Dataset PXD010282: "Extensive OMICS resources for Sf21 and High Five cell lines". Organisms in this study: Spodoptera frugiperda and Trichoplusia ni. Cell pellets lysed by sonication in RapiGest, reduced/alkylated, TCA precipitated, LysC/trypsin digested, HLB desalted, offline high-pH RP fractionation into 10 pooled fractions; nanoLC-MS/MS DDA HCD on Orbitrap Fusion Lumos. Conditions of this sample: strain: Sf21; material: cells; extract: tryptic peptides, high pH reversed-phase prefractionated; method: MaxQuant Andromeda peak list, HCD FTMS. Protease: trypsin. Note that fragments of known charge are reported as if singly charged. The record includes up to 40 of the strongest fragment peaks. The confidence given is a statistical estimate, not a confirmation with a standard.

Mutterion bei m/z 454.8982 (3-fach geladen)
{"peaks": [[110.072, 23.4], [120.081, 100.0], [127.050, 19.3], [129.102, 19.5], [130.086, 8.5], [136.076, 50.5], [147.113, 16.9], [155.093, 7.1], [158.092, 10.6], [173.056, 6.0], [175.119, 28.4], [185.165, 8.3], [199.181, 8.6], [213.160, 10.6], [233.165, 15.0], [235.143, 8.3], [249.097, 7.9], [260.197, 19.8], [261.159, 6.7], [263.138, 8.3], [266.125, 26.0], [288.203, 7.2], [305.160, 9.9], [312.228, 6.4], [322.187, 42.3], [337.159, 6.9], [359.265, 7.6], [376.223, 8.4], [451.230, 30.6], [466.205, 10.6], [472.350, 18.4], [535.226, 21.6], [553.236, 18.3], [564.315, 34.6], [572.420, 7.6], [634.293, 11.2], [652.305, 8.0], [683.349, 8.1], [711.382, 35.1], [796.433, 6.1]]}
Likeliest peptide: HQAESVFLEFR
Match probability: 99%
Elemental formula: C62H91N17O18
Precursor error: -0.0 ppm
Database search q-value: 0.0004
Observed mass: 1361.673 Da
Order not shown by the fragments: H1-Q2
Fragment assignments:
Imm-H: 110.072
Imm-F: 120.081
y1-NH3: 158.092
y1: 175.119
FL-CO internal: 233.165
b2-NH3: 249.097
FL internal: 261.159
b2: 266.125
y2-NH3: 305.160
y2: 322.187
b3: 337.159
y3: 451.230
b4: 466.205
b5-H2O: 535.226
b5: 553.236
y4: 564.315
b6-H2O: 634.293
b6: 652.305
y5: 711.382